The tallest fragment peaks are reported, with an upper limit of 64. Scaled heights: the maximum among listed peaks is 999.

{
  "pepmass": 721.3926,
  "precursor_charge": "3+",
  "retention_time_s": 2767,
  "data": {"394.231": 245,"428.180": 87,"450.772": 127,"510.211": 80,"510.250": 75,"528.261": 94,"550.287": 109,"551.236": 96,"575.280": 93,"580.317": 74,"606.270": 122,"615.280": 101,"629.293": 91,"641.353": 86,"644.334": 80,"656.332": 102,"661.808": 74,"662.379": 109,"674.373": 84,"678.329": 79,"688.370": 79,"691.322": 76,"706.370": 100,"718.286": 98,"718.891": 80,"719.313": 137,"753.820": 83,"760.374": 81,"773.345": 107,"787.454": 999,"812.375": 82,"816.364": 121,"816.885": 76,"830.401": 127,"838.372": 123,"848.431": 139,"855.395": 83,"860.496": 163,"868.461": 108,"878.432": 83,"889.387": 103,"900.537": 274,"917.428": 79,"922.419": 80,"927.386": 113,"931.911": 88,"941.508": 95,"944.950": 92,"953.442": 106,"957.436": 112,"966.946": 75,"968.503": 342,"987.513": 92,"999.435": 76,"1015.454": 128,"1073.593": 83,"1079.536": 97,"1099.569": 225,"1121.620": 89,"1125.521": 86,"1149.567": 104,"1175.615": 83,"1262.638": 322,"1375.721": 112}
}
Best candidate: LIAERPSSSTGYLPSITELK
Probability correct: 0.90
Other candidates: none close
PTMs: none
Molecular formula: C96H160N24O32
Error: -3.3 ppm
Matched intensity: 39%
Bond coverage: 6 of 19
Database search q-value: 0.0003
Neutral mass: 2161.156 Da
Stretches of unproven order: A3-E4, R5-S9, T10-G11, P14-K20
Marked peaks:
y7^2	394.23
y8^2	450.77
b11^2	550.29
internal PSITEL	641.35
b13^2	688.37
y7	787.45
y16^2	868.46
y8	900.54
b9	941.51
y18^2	968.50
b11	1099.57
b12	1262.64
b13	1375.72

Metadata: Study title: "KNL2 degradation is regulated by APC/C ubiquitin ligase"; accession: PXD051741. Sample from Arabidopsis thaliana. Sample details: extract: IgG bead affinity purification, in-gel tryptic digest. Proteins were cut into peptides with trypsin. Mass spectrometer: maXis.